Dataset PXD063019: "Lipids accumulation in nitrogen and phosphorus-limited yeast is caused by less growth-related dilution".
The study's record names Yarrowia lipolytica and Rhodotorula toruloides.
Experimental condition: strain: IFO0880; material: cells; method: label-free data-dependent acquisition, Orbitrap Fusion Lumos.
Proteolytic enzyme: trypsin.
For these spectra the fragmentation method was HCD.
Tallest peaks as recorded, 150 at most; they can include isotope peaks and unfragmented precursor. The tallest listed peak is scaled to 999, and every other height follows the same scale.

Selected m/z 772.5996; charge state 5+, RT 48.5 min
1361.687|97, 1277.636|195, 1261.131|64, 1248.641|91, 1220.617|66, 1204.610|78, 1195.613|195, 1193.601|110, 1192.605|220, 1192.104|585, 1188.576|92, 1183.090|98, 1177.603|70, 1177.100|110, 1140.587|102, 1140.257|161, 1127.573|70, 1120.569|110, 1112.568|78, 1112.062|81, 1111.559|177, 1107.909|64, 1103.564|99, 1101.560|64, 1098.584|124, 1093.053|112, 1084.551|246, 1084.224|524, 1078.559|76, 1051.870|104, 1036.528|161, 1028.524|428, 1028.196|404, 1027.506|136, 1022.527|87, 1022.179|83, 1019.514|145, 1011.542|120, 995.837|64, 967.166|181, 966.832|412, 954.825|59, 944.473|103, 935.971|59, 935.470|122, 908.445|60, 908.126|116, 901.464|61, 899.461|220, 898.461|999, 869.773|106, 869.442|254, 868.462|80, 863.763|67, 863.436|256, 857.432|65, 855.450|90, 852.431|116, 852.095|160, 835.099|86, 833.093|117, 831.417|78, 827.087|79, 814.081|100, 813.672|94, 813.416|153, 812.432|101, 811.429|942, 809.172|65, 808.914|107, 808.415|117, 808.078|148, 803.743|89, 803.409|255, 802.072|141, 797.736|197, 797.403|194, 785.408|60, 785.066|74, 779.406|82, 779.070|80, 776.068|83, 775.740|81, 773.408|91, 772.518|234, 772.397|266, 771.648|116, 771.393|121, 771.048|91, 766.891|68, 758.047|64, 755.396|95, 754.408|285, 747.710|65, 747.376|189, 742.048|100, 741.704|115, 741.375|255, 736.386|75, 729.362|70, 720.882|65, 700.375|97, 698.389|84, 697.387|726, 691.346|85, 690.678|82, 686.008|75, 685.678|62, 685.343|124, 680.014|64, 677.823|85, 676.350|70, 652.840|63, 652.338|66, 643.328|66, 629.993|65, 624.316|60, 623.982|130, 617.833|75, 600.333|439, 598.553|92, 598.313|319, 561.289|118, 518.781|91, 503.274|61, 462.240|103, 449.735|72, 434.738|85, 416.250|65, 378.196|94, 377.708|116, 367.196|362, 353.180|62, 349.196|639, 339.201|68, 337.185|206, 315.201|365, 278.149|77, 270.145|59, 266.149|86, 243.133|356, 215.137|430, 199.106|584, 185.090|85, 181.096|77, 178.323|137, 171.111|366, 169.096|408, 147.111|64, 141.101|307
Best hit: LEPTPAPAPSPPAHLPTSPRPGHSPSSPSLSGGPPSTPAK
ID confidence: firm
Mods: none | Formula: C171H268N48O54 | Calculated monoisotopic mass: 3857.9701 Da | Error: -2.2 ppm | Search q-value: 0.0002 | Protein match: Conserved oligomeric Golgi complex subunit 7 (FGENESH: predicted gene_13.88, A0A0K3CNY2) | Position in protein: 393-432 | Taxon: Rhodotorula toruloides
Ion assignments:
141.101	int(PA-CO)
147.111	y1+
169.096	int(PA)
171.111	int(PT-CO)
181.096	int(PT-H2O)
185.090	int(PS)
199.106	int(PT)
215.137	a2+
243.133	b2+
266.149	int(PAP)
270.145	int(TPA)
315.201	y3+
337.185	int(PAPA)
349.196	y7++
353.180	int(PAPS)
367.196	int(PTPA)
377.708	y8++
416.250	y4+
449.735	y10++
598.313	y13++
600.333	y6+
676.350	y15-H2O++
685.343	y15++
697.387	y7+
698.389	y7+ 13C
754.408	y8+
811.429	y9+
812.432	y9+ 13C
898.461	y10+
899.461	y10+ 13C
966.832	y30+++
967.166	y30+++ 13C
995.837	y31+++
1011.542	y11+
1028.196	y32+++
1028.524	y32+++ 13C
1051.870	y33+++
1084.224	y34+++
1084.551	y34+++ 13C
1093.053	y23++
1098.584	y12+
1107.909	y35+++
1140.257	y36+++
1140.587	y36+++ 13C
1183.090	y25-H2O++
1192.104	y25++
1192.605	y25++ 13C
1248.641	y26++